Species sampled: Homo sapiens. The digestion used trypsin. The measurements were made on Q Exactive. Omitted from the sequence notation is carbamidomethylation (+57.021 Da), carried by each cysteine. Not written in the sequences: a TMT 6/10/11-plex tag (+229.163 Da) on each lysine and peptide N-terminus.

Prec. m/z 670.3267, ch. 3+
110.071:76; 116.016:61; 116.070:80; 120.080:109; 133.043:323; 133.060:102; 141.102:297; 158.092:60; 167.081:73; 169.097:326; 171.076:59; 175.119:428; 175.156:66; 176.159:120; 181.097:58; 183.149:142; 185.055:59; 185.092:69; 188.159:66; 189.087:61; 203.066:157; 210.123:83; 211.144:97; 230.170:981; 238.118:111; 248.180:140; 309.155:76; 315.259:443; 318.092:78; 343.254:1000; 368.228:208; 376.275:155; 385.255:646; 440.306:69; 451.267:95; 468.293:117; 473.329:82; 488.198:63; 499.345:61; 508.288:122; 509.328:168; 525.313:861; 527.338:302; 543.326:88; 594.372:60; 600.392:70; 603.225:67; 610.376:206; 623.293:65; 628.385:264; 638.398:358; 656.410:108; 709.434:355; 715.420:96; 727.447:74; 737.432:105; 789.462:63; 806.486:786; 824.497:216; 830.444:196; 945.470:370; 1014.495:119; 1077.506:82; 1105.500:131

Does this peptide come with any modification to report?
Yes, the peptide bears phosphorylation on T13.

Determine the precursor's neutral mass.
The neutral mass is 2007.958 Da, from (m/z − 1.00728) × 3.

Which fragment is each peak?
175.119	y1
385.255	y3
623.293	y5
343.254	b1
440.306	b2
527.338	b3
628.385	b4
715.420	b5
830.444	b6
945.470	b7
1105.500	b8
158.092	y1-NH3
368.228	y3-NH3
468.293	y4-H3PO4
525.313	y5-H3PO4
638.398	y6-H3PO4
709.434	y7-H3PO4
806.486	y8-H3PO4
509.328	b3-H2O
610.376	b4-H2O
315.259	a1
499.345	a3
600.392	a4
1077.506	a8
141.102	int(PA-CO)
167.081	int(PS-H2O)
169.097	int(PA)
171.076	int(ST-H2O)
183.149	int(PL-CO)
185.055	int(SD-H2O)
185.092	int(PS)
189.087	int(ST)
203.066	int(SD)
211.144	int(PL)
318.092	int(SDD)
488.198	int(PSTSD)
603.225	int(PSTSDD)
133.043	immonium C(cam)
230.170	intact tag

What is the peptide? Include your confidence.
LPSTSDDCPAIGT[+79.9663]PLR
Est. probability: 99%
Could also be: nothing close

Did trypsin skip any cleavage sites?
No.

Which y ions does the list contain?
y1, y3 and y5.

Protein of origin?
Mediator of RNA polymerase II transcription subunit 1 (MED1, Q15648), residues 793 to 808.

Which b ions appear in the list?
b1, b2, b3, b4, b5, b6, b7 and b8.